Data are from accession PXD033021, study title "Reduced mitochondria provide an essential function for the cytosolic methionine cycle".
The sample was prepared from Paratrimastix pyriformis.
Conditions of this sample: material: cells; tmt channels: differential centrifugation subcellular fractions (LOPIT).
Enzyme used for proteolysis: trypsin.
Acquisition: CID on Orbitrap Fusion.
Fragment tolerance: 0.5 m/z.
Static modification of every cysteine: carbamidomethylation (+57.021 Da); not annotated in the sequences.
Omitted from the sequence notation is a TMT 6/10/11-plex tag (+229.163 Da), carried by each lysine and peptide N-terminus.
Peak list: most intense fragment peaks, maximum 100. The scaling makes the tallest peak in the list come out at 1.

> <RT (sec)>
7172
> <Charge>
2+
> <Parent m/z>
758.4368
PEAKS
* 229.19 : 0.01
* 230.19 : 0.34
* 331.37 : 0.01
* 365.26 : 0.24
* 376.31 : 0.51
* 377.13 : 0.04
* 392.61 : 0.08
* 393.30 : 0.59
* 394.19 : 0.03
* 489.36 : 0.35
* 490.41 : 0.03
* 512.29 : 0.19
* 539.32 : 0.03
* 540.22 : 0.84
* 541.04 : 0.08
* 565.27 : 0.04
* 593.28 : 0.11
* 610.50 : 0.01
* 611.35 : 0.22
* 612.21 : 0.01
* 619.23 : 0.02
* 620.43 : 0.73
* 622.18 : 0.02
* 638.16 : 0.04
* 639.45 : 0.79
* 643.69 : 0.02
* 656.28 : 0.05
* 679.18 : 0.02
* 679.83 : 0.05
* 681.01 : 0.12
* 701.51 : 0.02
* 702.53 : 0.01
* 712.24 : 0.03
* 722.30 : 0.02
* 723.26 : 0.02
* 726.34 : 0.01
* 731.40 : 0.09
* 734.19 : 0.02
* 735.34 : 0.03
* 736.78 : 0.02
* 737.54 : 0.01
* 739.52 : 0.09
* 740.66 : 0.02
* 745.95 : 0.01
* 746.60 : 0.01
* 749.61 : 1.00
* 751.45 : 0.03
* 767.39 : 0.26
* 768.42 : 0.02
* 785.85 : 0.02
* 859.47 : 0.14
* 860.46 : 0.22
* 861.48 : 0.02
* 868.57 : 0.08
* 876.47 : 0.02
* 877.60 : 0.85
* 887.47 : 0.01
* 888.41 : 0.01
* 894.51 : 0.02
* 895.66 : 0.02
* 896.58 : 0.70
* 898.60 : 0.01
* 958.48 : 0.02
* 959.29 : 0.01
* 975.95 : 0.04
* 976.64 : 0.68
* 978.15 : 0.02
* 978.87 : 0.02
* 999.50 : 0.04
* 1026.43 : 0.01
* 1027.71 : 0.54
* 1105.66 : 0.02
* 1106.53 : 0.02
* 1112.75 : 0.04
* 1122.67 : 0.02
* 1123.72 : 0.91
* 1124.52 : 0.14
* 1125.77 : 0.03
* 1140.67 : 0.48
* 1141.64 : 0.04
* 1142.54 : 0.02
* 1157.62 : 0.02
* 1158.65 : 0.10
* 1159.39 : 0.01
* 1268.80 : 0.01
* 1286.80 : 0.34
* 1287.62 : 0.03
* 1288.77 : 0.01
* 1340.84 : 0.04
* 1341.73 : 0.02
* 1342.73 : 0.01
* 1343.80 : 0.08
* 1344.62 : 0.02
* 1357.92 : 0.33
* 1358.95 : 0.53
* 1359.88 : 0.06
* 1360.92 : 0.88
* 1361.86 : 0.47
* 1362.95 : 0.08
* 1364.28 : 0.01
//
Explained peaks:
  365.26 a1
  376.31 y1
  377.13 y1 iso1
  393.30 b1
  394.19 b1 iso1
  489.36 y2
  490.41 y2 iso1
  512.29 a2
  540.22 b2
  541.04 b2 iso1
  611.35 a3
  620.43 y3
  639.45 b3
  739.52 a4
  767.39 b4
  768.42 b4 iso1
  859.47 y5-H2O
  860.46 y5-NH3
  861.48 y5-NH3 iso1
  868.57 a5
  877.60 y5
  896.58 b5
  976.64 y6
  999.50 a6
  1027.71 b6
  1105.66 y7-H2O
  1106.53 y7-H2O iso1
  1112.75 a7
  1123.72 y7
  1140.67 b7
  1141.64 b7 iso1
Interpretation: YFVQEMLK (prob. 0.99)
Mods: only the fixed ones
Precursor error: +1.2 ppm
Intensity explained: 63%
Bond coverage: 7 of 7
Measured neutral mass: 1514.859 Da
Stretches of unproven order: none